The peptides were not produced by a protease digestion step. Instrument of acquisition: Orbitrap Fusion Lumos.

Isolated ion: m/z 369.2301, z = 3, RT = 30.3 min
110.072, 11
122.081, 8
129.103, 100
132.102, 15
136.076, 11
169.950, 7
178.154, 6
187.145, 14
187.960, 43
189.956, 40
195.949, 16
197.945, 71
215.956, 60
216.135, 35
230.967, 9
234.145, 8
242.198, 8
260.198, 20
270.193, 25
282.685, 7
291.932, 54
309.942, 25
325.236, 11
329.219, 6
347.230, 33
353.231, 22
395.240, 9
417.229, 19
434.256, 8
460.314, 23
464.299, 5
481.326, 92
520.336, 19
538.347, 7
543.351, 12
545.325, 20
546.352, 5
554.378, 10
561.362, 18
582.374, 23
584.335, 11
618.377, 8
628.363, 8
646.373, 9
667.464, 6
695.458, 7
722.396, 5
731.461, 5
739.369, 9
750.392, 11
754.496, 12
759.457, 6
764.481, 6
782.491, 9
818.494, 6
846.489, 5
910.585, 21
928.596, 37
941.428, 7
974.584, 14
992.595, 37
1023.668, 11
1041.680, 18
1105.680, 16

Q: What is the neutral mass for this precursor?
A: By the relation M = (m/z − 1.00728) × 3, M is 1104.668 Da.

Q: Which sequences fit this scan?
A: RLM[Oxidation]KTLSKL
Assignment confidence: very high
Could also be: n/a

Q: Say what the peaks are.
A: b4-CH4SO (481.33) | y3 (347.23) | b2 (270.19) | y4 (460.31) | b5-CH4SO (582.37) | b3-CH4SO (353.23) | b8-CH4SO (910.59) | y2 (260.20) | b4 (545.33) | b3 (417.23) | y5 (561.36) | prec (1105.68) | y1 (132.10) | b8 (974.58) | y5-H2O (543.35) | b5 (646.37) | b7-CH4SO (782.49) | a2 (242.20) | a5 (618.38) | b5-H2O (628.36) | b6-CH4SO (695.46) | y3-H2O (329.22) | b6 (759.46) | a7 (818.49) | a6 (731.46) | b7 (846.49)

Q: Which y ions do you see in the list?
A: y1, y2, y3, y4 and y5.

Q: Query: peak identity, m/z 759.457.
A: You are looking at b6 at m/z 759.457, which corresponds to the first 6 residues (RLMKTL), charge 1+.

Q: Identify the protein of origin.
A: Protein ITPRID2 (ITPRID2, P28290), residues 294 to 302.